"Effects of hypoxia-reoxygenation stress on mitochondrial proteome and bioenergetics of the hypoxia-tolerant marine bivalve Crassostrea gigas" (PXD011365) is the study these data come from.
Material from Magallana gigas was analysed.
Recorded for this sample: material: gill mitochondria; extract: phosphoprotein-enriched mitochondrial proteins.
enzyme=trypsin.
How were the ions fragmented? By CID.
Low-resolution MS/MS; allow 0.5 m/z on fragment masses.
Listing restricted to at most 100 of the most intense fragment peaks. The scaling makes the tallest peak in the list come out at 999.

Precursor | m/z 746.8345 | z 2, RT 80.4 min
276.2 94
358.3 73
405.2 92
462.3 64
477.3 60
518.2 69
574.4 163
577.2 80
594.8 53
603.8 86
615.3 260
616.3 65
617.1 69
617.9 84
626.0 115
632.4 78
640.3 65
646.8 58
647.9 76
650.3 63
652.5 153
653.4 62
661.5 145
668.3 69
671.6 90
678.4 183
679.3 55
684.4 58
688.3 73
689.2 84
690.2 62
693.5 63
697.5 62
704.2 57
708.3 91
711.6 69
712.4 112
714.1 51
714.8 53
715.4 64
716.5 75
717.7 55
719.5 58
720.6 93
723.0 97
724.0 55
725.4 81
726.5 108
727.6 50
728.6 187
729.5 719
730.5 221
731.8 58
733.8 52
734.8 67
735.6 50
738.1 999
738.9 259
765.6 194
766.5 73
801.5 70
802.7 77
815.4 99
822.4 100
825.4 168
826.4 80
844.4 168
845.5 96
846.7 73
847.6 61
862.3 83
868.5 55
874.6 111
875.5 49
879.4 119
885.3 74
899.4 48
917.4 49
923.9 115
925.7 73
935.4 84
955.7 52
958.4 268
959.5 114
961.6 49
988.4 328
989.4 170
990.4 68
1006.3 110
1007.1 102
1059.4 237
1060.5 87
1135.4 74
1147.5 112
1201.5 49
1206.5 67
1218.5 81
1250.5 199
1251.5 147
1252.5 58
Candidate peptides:
  LEDFYM(ox)TDSISR (confident)
PTMs: oxidation on M6
Precursor mass error: -0.5 ppm
Matched intensity: 27%
Backbone bonds with an ion: 7 of 11
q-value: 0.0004
Neutral mass: 1491.654 Da
Residues whose order the peaks leave open: L1-E2, S9-R12
Matched peaks:
462.3: y4
477.3: a4
577.2: y5
626.0: y10++
640.3: a5
650.3: b5-H2O
668.3: b5
678.4: y6
679.3: y6 isotope
738.1: precursor-H2O++
815.4: b6
825.4: y7
826.4: y7 isotope
988.4: y8
989.4: y8 isotope
1135.4: y9
1250.5: y10
1251.5: y10 isotope